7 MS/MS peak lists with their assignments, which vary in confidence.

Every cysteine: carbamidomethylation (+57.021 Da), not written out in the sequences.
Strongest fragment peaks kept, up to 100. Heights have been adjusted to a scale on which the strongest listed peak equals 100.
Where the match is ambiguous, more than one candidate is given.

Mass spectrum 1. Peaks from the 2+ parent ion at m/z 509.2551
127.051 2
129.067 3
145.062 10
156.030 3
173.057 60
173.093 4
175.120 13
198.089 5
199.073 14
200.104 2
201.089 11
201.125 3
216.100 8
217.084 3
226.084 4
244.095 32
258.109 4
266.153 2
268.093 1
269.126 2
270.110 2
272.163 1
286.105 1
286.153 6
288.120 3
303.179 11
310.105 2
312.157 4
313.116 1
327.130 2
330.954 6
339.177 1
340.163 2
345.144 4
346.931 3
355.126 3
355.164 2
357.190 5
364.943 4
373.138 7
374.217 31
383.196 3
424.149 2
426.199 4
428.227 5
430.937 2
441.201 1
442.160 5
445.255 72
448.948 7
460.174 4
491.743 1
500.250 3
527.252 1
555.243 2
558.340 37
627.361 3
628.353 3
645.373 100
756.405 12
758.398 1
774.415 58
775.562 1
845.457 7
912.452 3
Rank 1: DGAESLAAQR
Reliability: very strong, 99%
Formula: C40H68N14O17
Matched intensity: 88%
Fragment matches: y1+ +R (175.12); y2+ +Q (303.18); y3+ +A (374.22); y4+ +A (445.26); y5+ +L (558.34); y6+ +S (645.37); y7+ +E (774.42); y8+ +A (845.46); b2+ +DG (173.06); b3+ +A (244.10); b4+ +E (373.14); b5+ +S (460.17); y2-NH3+ (286.15); y3-NH3+ (357.19); y4-NH3+ (428.23); y6-H2O+ (627.36); y7-H2O+ (756.41); b3-H2O+ (226.08); b4-H2O+ (355.13); b5-H2O+ (442.16); b6-H2O+ (555.24); a2+ (145.06); a3+ (216.10); a4+ (345.14); precursor-H2O++ (500.25); internal GA (129.07); internal AE-CO (173.09); internal ES-H2O (199.07); internal AQ (200.10); internal AE (201.09); internal SL (201.13); internal ES (217.08); internal GAE (258.11); internal AES-H2O (270.11); internal SLA (272.16); internal AES (288.12)

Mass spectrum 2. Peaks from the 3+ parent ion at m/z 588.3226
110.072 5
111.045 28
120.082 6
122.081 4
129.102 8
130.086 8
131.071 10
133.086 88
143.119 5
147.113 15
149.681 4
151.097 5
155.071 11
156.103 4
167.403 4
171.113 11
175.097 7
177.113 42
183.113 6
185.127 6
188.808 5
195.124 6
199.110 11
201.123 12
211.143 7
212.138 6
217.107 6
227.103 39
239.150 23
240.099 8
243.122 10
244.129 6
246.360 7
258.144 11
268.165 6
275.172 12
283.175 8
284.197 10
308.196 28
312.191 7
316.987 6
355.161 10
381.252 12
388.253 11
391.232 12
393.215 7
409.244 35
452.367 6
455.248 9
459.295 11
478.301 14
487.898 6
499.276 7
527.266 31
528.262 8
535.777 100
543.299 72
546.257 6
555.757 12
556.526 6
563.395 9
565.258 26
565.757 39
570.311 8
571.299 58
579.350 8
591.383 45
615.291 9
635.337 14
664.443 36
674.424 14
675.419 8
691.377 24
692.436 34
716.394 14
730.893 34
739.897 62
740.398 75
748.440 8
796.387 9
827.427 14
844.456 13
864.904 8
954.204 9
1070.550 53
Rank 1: LGLPPLTPEQQEALQK with an M+1 precursor
Reliability: strong, 90%
Formula: C79H132N20O25
Matched intensity: 56%
Fragment matches: y1+ +K (147.11); y2+ +Q (275.17); y3+ +L (388.25); y4+ +A (459.30); y6+ +QE (716.39); y7+ +Q (844.46); y9+ +PE (1070.55); y9++ (535.78); y12++ +PLT (691.38); y13++ +P (739.90); b2+ +LG (171.11); b3+ +L (284.20); b4+ +P (381.25); b5+ +P (478.30); b6+ +L (591.38); b7+ +T (692.44); y1-H2O+ (129.10); y1-NH3+ (130.09); y2-NH3+ (258.14); y7-NH3+ (827.43); y9-NH3++ (527.27); y13-H2O++ (730.89); b7-H2O+ (674.42); a2+ (143.12); a6+ (563.40); a7+ (664.44); internal AL (185.13); internal TP (199.11); internal LP (211.14); internal PE (227.10); internal GLP (268.17); internal LPP (308.20); internal PLT (312.19); internal PEQ (355.16); internal PPLT (409.24); internal PPLTPE (635.34); y13++ 13C (740.40)

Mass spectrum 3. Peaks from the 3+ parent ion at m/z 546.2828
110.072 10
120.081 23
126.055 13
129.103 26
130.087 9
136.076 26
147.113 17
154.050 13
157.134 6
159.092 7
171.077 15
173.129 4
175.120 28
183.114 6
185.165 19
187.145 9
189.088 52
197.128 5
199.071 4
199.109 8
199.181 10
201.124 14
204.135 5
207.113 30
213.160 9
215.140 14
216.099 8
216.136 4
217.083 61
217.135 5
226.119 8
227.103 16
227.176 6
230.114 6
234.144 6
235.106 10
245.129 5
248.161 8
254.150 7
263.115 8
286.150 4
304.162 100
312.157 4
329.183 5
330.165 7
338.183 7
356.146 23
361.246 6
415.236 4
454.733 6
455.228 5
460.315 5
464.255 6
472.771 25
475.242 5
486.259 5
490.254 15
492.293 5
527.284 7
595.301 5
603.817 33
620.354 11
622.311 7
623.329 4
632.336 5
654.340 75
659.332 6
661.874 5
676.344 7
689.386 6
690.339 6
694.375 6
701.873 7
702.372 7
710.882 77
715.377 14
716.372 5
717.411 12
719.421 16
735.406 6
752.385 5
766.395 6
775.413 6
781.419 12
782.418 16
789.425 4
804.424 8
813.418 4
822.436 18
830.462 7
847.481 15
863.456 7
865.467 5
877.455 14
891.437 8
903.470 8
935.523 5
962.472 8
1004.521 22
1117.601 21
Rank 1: SELTNLAGLYRDER
Reliability: very strong, 99%
Formula: C69H113N21O25
Matched intensity: 44%
Fragment matches: y1+ +R (175.12); y2+ +E (304.16); y7++ (454.73); y8++ +A (490.25); y10++ +NL (603.82); y11++ +T (654.34); y12++ +L (710.88); b2+ +SE (217.08); b3+ +L (330.17); y2-H2O+ (286.15); y7-NH3+ (891.44); y8-NH3+ (962.47); y10-NH3++ (595.30); y12-H2O++ (701.87); y12-NH3++ (702.37); y13-H2O++ (766.40); b2-H2O+ (199.07); b3-H2O+ (312.16); a2+ (189.09); internal LT-CO (187.15); internal LT-H2O (197.13); internal LT (215.14); internal TN (216.10); internal LTN (329.18); imm Y (136.08)

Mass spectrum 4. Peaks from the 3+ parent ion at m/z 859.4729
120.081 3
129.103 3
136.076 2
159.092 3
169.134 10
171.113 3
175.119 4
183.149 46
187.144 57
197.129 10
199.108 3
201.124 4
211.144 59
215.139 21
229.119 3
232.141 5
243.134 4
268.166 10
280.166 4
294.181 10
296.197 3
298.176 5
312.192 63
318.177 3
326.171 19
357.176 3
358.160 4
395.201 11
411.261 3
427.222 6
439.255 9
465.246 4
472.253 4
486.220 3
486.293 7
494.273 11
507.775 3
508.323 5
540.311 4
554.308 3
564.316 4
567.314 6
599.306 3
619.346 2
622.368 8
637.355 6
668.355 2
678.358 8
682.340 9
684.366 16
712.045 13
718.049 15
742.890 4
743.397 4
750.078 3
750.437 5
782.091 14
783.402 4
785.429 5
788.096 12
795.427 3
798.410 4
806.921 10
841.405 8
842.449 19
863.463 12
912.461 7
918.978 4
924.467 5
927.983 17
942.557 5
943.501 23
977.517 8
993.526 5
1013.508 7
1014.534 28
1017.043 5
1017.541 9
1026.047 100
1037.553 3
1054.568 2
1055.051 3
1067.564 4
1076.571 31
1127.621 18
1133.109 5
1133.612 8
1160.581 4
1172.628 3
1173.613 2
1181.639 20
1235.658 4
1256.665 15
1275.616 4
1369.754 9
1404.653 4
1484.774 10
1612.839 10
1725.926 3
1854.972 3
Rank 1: TIPLTPVEIQDLELATGYKVYGR
Reliability: very strong, 99%
Formula: C118H190N28O36
Matched intensity: 79%
Fragment matches: y1+ +R (175.12); y2+ +G (232.14); y3+ +Y (395.20); y4+ +V (494.27); y5+ +K (622.37); y6+ +Y (785.43); y7+ +G (842.45); y8+ +T (943.50); y8++ (472.25); y9+ +A (1014.53); y9++ (507.78); y10+ +L (1127.62); y10++ (564.32); y11+ +E (1256.67); y12+ +L (1369.75); y13+ +D (1484.77); y13++ (742.89); y14+ +Q (1612.84); y14++ (806.92); y15+ +I (1725.93); y15++ (863.46); y16+ +E (1854.97); y16++ (927.98); y17++ +V (977.52); y18++ +P (1026.05); y19++ +T (1076.57); y20++ +L (1133.11); y21++ +P (1181.64); y21+++ (788.10); b2+ +TI (215.14); b3+ +P (312.19); y14-NH3++ (798.41); y16-H2O++ (918.98); y18-H2O++ (1017.04); y18-NH3++ (1017.54); y19-H2O++ (1067.56); y21-H2O++ (1172.63); b2-H2O+ (197.13); b3-H2O+ (294.18); a2+ (187.14); internal TP-CO (171.11); internal IP-CO (183.15); internal TP (199.11); internal VE-CO (201.12); internal IP (211.14); internal VE (229.12); internal EI (243.13); internal TPV-H2O (280.17); internal TPV (298.18); internal PVE (326.17); internal IQD (357.18); internal DLE (358.16); internal LTPV (411.26); internal TPVE (427.22); internal PVEI (439.26); internal EIQD (486.22); internal PVEIQ (567.31); internal PLTPVE (637.36); internal PVEIQD (682.34); imm Y (136.08); y13++ 13C (743.40); y20++ 13C (1133.61)

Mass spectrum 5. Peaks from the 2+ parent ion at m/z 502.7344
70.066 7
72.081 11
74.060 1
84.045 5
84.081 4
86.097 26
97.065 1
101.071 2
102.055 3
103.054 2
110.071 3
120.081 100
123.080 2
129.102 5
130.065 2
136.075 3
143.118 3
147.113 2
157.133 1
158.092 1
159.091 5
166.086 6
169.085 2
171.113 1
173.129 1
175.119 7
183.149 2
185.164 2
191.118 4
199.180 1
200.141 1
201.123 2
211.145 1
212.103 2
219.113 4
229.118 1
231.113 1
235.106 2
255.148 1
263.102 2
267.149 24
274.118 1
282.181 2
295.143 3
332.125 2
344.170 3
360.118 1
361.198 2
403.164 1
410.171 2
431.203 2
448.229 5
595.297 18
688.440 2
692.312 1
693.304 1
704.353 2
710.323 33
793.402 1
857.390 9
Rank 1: FFN[Deamidated]FSWR
Reliability: very strong, 99%
Formula: C51H61N11O11
Matched intensity: 64%
Fragment matches: y1+ +R (175.12); y2+ +W (361.20); y3+ +S (448.23); y4+ +F (595.30); y5+ +N[Deamidated] (710.32); y6+ +F (857.39); b2+ +FF (295.14); b3+ +N[Deamidated] (410.17); y1-NH3+ (158.09); y2-NH3+ (344.17); y3-NH3+ (431.20); y5-H2O+ (692.31); y5-NH3+ (693.30); a2+ (267.15); internal FS (235.11); internal FN[Deamidated] (263.10); internal SW (274.12); imm F (120.08); imm W (159.09)

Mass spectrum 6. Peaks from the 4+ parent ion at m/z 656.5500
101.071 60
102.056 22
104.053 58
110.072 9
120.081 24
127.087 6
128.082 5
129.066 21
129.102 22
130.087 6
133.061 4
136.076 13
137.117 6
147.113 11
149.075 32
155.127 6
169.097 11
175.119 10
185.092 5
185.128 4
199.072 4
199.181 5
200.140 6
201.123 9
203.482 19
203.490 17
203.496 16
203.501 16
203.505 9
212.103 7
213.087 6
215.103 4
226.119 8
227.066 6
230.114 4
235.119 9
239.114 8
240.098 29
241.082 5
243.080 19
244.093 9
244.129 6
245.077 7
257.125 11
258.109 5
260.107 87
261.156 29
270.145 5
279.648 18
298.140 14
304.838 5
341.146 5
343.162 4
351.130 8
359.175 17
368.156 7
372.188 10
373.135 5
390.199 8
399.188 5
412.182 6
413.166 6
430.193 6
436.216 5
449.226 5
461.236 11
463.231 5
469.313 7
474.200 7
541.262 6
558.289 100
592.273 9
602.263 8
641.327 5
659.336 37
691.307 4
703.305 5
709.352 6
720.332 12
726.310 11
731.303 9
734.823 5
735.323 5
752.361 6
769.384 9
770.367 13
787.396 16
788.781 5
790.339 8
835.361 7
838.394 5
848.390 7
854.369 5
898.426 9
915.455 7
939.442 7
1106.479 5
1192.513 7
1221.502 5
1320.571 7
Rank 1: MQVDQEEPHVEEQQQQTPAENK with an M+1 precursor
Reliability: strong, 90%
Formula: C107H168N32O43S
Matched intensity: 67%
Fragment matches: y1+ +K (147.11); y2+ +N (261.16); y3+ +E (390.20); y4+ +A (461.24); y5+ +P (558.29); y5++ (279.65); y6+ +T (659.34); y7+ +Q (787.40); y8+ +Q (915.46); b2+ +MQ (260.11); b3+ +V (359.18); b4+ +D (474.20); b5+ +Q (602.26); b6+ +E (731.30); b12++ (726.31); b13++ +Q (790.34); b14++ +Q (854.37); y1-H2O+ (129.10); y1-NH3+ (130.09); y2-NH3+ (244.13); y3-H2O+ (372.19); y5-NH3+ (541.26); y6-H2O+ (641.33); y7-H2O+ (769.38); y7-NH3+ (770.37); y8-NH3+ (898.43); y8-H2O++ (449.23); b2-NH3+ (243.08); a6+ (703.31); internal PA (169.10); internal QT-H2O (212.10); internal VD (215.10); internal QT (230.11); internal PH (235.12); internal QE-H2O (240.10); internal DQ (244.09); internal QQ (257.13); internal QE (258.11); internal TPA (270.15); internal PAE (298.14); internal QVD (343.16); internal DQE (373.14); internal TPAE (399.19); internal PAEN (412.18); internal EPHV (463.23); internal PHVEE (592.27); internal PHVEEQ (720.33); imm Q (101.07); imm E (102.06); imm M (104.05); imm H (110.07)

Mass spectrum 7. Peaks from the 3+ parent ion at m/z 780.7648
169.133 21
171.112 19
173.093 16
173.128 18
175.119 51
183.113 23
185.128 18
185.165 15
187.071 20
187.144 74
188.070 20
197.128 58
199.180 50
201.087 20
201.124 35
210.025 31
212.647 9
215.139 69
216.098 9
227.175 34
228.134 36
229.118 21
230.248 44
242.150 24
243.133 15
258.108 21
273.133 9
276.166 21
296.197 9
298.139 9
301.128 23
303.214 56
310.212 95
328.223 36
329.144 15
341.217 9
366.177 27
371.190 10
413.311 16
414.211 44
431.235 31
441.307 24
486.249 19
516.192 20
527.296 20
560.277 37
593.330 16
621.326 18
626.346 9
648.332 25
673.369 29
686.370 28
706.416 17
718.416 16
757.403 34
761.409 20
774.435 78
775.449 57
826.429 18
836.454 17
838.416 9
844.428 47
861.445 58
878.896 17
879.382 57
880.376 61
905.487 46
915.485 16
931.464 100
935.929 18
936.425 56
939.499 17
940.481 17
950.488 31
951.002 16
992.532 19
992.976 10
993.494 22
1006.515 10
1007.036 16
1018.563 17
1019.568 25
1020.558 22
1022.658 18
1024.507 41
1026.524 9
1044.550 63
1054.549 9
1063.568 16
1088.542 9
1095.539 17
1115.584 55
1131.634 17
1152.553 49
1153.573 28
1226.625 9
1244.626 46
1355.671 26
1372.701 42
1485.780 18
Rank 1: ITLIINWLQEALSSASLAHMK with an M+1 precursor
Reliability: weak, 45%
Runners-up: ITLIIN[Deamidated]WLQEALSSASLAHMK (weak, 45%)
Either deamidation, or the instrument picked a heavier isotope.
Fragment matches, assuming the first: y4+ (486.25); y6+ +SL (686.37); y7+ +A (757.40); y8+ +S (844.43); y9+ +S (931.46); y10+ +L (1044.55); y11+ +A (1115.58); y12+ +E (1244.63); y13+ +Q (1372.70); y14+ +L (1485.78); b2+ +IT (215.14); b3+ +L (328.22); b4+ +I (441.31); y8-H2O+ (826.43); y8-NH3++ (414.21); y12-H2O+ (1226.63); y13-NH3+ (1355.67); y19-NH3++ (1054.55); b2-H2O+ (197.13); b3-H2O+ (310.21); a2+ (187.14); a4+ (413.31); precursor-H2O+++ (774.44); internal QEA (329.14); internal IIN (341.22); internal LQE (371.19); internal IINW (527.30)

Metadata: Sampled organism(s): Homo sapiens. The protease here was trypsin. Fragmentation | HCD.